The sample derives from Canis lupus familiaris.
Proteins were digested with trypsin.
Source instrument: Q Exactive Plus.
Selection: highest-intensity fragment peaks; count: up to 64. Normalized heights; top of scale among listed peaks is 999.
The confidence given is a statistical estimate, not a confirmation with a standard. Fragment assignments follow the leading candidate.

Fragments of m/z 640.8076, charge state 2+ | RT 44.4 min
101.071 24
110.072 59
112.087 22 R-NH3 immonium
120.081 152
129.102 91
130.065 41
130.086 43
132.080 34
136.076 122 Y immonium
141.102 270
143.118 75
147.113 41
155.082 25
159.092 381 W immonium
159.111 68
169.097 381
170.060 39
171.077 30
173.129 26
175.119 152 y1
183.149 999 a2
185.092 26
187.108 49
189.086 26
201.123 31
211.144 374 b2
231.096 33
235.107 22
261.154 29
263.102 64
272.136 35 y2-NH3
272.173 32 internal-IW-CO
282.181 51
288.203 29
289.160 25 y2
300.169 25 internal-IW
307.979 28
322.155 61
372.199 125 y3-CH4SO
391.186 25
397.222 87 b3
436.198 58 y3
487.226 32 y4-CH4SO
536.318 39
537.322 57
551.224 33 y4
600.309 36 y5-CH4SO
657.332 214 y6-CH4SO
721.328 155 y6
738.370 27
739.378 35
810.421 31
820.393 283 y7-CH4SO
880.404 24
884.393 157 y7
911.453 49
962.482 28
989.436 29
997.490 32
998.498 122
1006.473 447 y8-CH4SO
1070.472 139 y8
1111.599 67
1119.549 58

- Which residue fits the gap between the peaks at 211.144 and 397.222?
  Taking the difference yields 186.078, in agreement with tryptophan (W), residue mass 186.079.

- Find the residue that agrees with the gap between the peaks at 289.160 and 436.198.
  The gap equals 147.038 and corresponds to methionine (M) with oxidation, which has a residue mass of 147.035.

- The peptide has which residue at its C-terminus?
  Arginine, written R.

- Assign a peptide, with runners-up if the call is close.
  PIWYGLDM(ox)NR
Chance of being right: 0.99
Not ruled out: none

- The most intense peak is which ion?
  The identity of the m/z 183.149 peak is a2: the first 2 residues (PI), charge 1+, minus CO.